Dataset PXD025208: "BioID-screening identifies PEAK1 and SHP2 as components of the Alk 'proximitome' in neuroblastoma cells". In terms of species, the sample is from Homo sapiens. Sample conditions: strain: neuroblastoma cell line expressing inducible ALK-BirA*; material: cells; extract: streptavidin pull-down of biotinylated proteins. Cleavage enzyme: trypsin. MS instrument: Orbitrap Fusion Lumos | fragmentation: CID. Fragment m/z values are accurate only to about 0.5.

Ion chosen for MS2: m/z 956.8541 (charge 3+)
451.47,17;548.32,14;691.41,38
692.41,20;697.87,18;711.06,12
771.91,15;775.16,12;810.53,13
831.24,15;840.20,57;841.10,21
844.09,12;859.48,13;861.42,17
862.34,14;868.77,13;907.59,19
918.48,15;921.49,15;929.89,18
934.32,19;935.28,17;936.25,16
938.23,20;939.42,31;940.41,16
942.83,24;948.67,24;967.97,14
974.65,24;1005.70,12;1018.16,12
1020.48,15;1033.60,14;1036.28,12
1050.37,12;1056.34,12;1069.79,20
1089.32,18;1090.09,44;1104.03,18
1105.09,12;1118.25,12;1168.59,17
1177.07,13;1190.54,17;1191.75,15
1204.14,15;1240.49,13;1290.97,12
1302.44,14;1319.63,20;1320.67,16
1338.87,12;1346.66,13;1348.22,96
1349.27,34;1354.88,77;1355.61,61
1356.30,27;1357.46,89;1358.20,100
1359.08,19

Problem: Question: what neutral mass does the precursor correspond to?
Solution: Mass (neutral) 2867.540 Da, computed as (m/z − 1.00728) × 3.

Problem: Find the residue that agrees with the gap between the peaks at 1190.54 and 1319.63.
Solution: Delta = 129.09; match: glutamate (E) (residue mass 129.04).

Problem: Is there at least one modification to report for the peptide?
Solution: Reportable modification: yes; a TMTpro tag on the N-terminus and a TMTpro tag on K13.

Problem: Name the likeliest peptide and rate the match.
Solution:
1. [TMTpro]-GTLDAVLTDEEEK[TMTpro]TLQQVDR [0.99]

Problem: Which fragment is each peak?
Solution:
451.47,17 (?);548.32,14 (a3);691.41,38 (b4)
692.41,20 (b4 iso1);697.87,18 (?);711.06,12 (y9^2+)
771.91,15 (?);775.16,12 (?);810.53,13 (?)
831.24,15 (?);840.20,57 (y11^2+);841.10,21 (?)
844.09,12 (?);859.48,13 (y7);861.42,17 (b6)
862.34,14 (?);868.77,13 (?);907.59,19 (?)
918.48,15 (?);921.49,15 (?);929.89,18 (?)
934.32,19 (?);935.28,17 (?);936.25,16 (?)
938.23,20 (?);939.42,31 (?);940.41,16 (?)
942.83,24 (?);948.67,24 (?);967.97,14 (?)
974.65,24 (b7);1005.70,12 (b13^2+);1018.16,12 (?)
1020.48,15 (?);1033.60,14 (?);1036.28,12 (?)
1050.37,12 (?);1056.34,12 (b14^2+);1069.79,20 (?)
1089.32,18 (?);1090.09,44 (?);1104.03,18 (?)
1105.09,12 (?);1118.25,12 (?);1168.59,17 (?)
1177.07,13 (?);1190.54,17 (b9);1191.75,15 (?)
1204.14,15 (y18^2+);1240.49,13 (?);1290.97,12 (?)
1302.44,14 (?);1319.63,20 (b10);1320.67,16 (b10 iso1)
1338.87,12 (?);1346.66,13 (?);1348.22,96 (b19^2+)
1349.27,34 (?);1354.88,77 (?);1355.61,61 (?)
1356.30,27 (?);1357.46,89 (?);1358.20,100 (?)
1359.08,19 (?)

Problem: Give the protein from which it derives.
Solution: eEF1A lysine and N-terminal methyltransferase (METTL13, Q8N6R0), residues 122 to 141.

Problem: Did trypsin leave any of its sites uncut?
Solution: The chain stayed uncut after K13, which makes 1.